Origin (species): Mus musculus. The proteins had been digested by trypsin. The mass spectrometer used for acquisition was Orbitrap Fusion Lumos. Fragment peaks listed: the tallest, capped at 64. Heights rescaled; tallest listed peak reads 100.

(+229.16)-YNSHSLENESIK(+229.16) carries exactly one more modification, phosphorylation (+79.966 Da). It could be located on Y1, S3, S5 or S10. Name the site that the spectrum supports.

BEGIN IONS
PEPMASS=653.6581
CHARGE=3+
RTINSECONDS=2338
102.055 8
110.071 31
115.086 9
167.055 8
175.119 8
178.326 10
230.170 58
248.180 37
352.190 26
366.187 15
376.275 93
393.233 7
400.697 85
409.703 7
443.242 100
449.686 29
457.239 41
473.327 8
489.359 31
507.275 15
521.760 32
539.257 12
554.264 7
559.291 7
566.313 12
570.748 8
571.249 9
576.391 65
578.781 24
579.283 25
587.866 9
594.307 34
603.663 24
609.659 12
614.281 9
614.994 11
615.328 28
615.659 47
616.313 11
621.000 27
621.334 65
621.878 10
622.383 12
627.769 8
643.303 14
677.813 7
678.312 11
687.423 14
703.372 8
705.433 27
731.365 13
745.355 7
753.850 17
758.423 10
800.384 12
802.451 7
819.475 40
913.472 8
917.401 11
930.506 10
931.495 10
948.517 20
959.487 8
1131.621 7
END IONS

For b(4)^2 at 366.187, b(3) at 594.307 and b(4) at 731.365, S5 gives a match and placement on S3 gives none. When tested against b(4)^2 at 366.187, b(2) at 507.275 and b(3) at 594.307, the placement at S5 holds and the placement at Y1 does not. b(5)^2 at 449.686, y(3) at 576.391 and y(5) at 819.475 will fit S5 but will not fit S10. The modified site is S5, giving (+229.16)-YNSHS(+79.97)LENESIK(+229.16).

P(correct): 99%
What each peak is:
102.06: immonium E
110.07: immonium H
230.17: tag ion
366.19: b(4)^2
376.28: y(1)
393.23: b(1)
400.70: b(5)-H3PO4^2
449.69: b(5)^2
457.24: b(6)-H3PO4^2
489.36: y(2)
507.28: b(2)
521.76: b(7)-H3PO4^2
566.31: a(3)
570.75: b(7)^2
571.25: b(7)^2 13C
576.39: y(3)
578.78: b(8)-H3PO4^2
579.28: b(8)-H3PO4^2 13C
594.31: b(3)
621.00: precursor-H3PO4^3
627.77: b(8)^2
643.30: b(9)-H3PO4^2
687.42: y(4)-H2O
703.37: a(4)
705.43: y(4)
731.37: b(4)
800.38: b(5)-H3PO4
802.45: y(5)-NH3
819.48: y(5)
913.47: b(6)-H3PO4
930.51: y(6)-H2O
931.50: y(6)-NH3
948.52: y(6)